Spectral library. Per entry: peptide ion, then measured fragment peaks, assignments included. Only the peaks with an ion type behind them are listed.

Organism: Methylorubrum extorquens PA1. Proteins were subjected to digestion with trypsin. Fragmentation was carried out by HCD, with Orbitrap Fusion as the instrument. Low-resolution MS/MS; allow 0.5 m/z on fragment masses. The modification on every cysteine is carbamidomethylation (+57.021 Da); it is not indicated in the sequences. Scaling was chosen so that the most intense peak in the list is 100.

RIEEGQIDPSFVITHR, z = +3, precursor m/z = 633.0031
{957.66, 24}(y8 isotope) {956.58, 39}(y8) {941.59, 35}(b8) {939.58, 8}(y8-NH3) {859.58, 11}(y7)
{826.41, 13}(b7) {772.56, 34}(y6) {714.40, 24}(b6 isotope) {713.43, 63}(b6) {696.30, 7}(b6-NH3)
{626.64, 19}(y5 isotope) {625.46, 45}(y5) {585.23, 14}(b5) {527.43, 16}(y4 isotope) {526.31, 46}(y4)
{478.82, 100}(y8^2+) {471.45, 11}(b8^2+) {414.20, 10}(y3 isotope) {413.32, 27}(y3) {357.22, 10}(b6^2+)
{120.21, 22}(imm F)
How sure: 0.99

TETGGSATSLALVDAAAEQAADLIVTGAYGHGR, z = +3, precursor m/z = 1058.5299
{1421.93, 26}(y30^2+) {1364.91, 27}(y28^2+) {1329.84, 22}(y13) {1321.19, 25}(y27^2+) {1286.13, 68}(y26^2+)
{1235.57, 42}(y25^2+) {1135.38, 92}(y23^2+) {1099.98, 45}(y22^2+) {1043.26, 100}(y21^2+) {1034.03, 21}(y21-H2O^2+)
{1031.52, 37}(y10 isotope) {1030.54, 61}(y10) {993.82, 77}(y20^2+) {958.71, 20}(b21^2+) {917.48, 67}(y9)
{887.48, 19}(b19^2+ or b10-H2O) {865.40, 19}(y17^2+) {819.44, 22}(y8 isotope) {818.40, 84}(y8) {717.43, 82}(y7)
{624.30, 20}(y19^3+) {589.46, 20}(y5) {572.53, 29}(y11^2+) {446.19, 20}(b5) {426.33, 42}(y4)
{231.09, 58}(b2) {203.17, 40}(a2) {185.13, 18}(y3^2+)
How sure: 0.99

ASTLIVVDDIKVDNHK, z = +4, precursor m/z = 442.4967
{740.58, 53}(y6) {641.62, 70}(y11^2+) {612.34, 47}(y5) {595.31, 37}(y5-NH3) {591.74, 97}(y10^2+)
{542.51, 84}(y9^2+) {513.24, 22}(y4) {486.30, 40}(b5) {484.89, 42}(y8^2+) {427.50, 98}(y7^2+)
{398.21, 40}(y3) {373.19, 44}(b4) {370.81, 20}(y6^2+) {284.20, 32}(y2) {260.10, 26}(b3)
{147.15, 37}(y1) {129.14, 100}(y1-H2O)
How sure: 0.99

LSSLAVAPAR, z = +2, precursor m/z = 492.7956
{871.53, 9}(y9) {785.54, 13}(y8 isotope) {784.55, 31}(y8) {698.65, 8}(y7 isotope) {697.53, 18}(y7)
{584.36, 92}(y6) {514.29, 22}(y5 isotope) {513.25, 100}(y5) {483.94, 11}(p-H2O^2+) {436.29, 13}(y9^2+)
{415.28, 7}(y4 isotope) {414.27, 56}(y4) {343.20, 30}(y3) {326.27, 17}(y3-NH3) {288.12, 13}(b3)
{270.12, 32}(b3-H2O) {229.11, 62}(y2-NH3) {201.22, 33}(b2) {183.04, 13}(b2-H2O) {175.19, 12}(y1)
{173.06, 36}(a2)
How sure: 0.99

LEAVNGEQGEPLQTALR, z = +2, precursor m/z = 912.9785
{1412.87, 10}(y13) {1395.84, 11}(y13-NH3) {1298.77, 12}(y12) {1113.74, 16}(y10 isotope) {1112.70, 27}(y10)
{1095.58, 8}(y10-NH3) {984.62, 28}(y9) {927.69, 10}(y8) {798.58, 100}(y7) {701.54, 8}(y6)
{696.35, 7}(b7-NH3) {588.48, 12}(y5) {567.45, 8}(b6-NH3) {510.27, 12}(b5-NH3) {461.17, 7}(y4 isotope)
{460.33, 30}(y4) {385.28, 9}(a4) {314.11, 68}(b3) {296.18, 7}(b3-H2O) {288.12, 10}(y2)
{243.03, 43}(b2) {215.09, 10}(a2) {175.11, 10}(y1)
How sure: 0.99